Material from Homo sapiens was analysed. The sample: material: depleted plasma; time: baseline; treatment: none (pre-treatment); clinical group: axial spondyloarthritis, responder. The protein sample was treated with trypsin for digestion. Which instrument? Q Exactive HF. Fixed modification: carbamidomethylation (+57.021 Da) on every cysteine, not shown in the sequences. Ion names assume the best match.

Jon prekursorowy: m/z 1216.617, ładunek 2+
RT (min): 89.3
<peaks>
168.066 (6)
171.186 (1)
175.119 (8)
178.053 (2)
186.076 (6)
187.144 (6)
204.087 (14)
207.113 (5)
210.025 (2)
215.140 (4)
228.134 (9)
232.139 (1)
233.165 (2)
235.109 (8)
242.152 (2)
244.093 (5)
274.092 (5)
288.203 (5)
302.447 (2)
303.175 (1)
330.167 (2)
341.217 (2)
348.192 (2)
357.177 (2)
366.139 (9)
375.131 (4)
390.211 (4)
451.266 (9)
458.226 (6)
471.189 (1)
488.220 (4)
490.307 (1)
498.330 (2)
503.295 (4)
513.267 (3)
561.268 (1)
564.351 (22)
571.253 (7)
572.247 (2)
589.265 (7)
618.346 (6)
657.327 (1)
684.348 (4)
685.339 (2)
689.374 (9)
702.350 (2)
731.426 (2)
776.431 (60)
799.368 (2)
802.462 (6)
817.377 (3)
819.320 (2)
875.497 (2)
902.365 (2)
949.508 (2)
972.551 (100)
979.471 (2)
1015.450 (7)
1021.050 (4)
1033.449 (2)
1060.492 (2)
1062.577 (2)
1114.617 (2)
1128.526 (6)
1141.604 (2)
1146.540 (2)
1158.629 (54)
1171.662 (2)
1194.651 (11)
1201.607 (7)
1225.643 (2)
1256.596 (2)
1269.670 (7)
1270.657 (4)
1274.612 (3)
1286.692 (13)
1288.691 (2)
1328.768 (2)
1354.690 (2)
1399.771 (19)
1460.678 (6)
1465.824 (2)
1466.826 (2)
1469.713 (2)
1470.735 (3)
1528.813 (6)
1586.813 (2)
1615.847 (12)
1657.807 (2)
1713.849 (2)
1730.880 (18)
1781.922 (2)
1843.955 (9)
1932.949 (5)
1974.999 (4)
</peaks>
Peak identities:
- y1, 175.12
- y2, 288.20
- y3, 451.27
- y4, 564.35
- y6, 776.43
- y7, 875.50
- y8, 972.55
- y9, 1158.63
- y10, 1286.69
- y11, 1399.77
- y12, 1528.81
- y13, 1615.85
- y14, 1730.88
- y15, 1843.96
- y16, 1975.00
- b2, 215.14
- b3, 330.17
- b4, 458.23
- b5, 589.27
- b6, 702.35
- b7, 817.38
- b9, 1033.45
- b10, 1146.54
- b12, 1460.68
- y9-NH3, 1141.60
- y10-NH3, 1269.67
- y14-NH3, 1713.85
- b5-H2O, 571.25
- b7-H2O, 799.37
- b9-H2O, 1015.45
- b10-H2O, 1128.53
- b11-H2O, 1256.60
- a2, 187.14
- a5, 561.27
- internal LQ, 242.15
- internal DQ, 244.09
- internal IDQ, 357.18
- internal DQM, 375.13
- internal IDQM, 488.22
Likeliest peptide: TIDQMLN[+0.9840]SELQWPVPDIYLR
Estimated probability: 0.99
Modifications: deamidation on N7
Elemental formula: C110H170N26O34S
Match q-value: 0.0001
From protein: Apolipoprotein B-100 (APOB, P04114)
Protein positions: 2675-2694
Species: Homo sapiens
Measured neutral mass: 2431.219 Da
Order not shown by the fragments: T1-I2, P15-D16